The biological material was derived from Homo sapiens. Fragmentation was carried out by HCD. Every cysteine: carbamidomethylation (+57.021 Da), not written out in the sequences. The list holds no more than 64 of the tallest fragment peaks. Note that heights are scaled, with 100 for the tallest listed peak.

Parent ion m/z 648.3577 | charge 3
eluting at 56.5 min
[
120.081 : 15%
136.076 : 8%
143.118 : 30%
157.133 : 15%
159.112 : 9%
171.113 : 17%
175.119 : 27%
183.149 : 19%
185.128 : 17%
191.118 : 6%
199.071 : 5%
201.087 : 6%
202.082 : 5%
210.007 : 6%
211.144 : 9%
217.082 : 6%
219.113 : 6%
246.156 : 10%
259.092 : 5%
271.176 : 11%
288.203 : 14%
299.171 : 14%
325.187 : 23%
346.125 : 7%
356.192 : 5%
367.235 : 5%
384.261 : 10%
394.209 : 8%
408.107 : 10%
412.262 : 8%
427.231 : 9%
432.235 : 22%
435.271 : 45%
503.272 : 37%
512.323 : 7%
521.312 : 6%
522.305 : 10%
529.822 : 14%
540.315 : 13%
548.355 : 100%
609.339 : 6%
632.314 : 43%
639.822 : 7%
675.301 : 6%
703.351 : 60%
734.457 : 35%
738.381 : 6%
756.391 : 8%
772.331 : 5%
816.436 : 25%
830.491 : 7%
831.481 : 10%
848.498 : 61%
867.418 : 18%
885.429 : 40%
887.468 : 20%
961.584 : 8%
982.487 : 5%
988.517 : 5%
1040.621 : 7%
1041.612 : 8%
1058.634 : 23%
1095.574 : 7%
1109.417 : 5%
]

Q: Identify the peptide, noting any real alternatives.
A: IAGGLGASEEPLNSVLFLR
P(correct): 99%

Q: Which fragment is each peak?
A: y4 at 548.355; y7 at 848.498; y3 at 435.271; b10 at 885.429; y6 at 734.457; int(GL-CO) at 143.118; y1 at 175.119; int(PLN) at 325.187; y9 at 1058.634; int(PL-CO) at 183.149; b10-H2O at 867.418; b2 at 185.128; int(GL) at 171.113; F immonium at 120.081; a2 at 157.133; b4 at 299.171; y9^2 at 529.822; y2 at 288.203; b7 at 540.315; y2-NH3 at 271.176; b7-H2O at 522.305; int(PL) at 211.144; y9-NH3 at 1041.612; b9 at 756.391; y8 at 961.584; y9-H2O at 1040.621; y7-H2O at 830.491; b12 at 1095.574; int(SEE) at 346.125; b9-H2O at 738.381; int(SE) at 217.082; b8-H2O at 609.339; y9-NH3^2 at 521.312; int(EE) at 259.092; int(SE-H2O) at 199.071; int(NS) at 202.082; b11 at 982.487

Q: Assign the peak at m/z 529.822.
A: The peak at m/z 529.822 comes from y9^2, that is, the last 9 residues (PLNSVLFLR), charge 2+.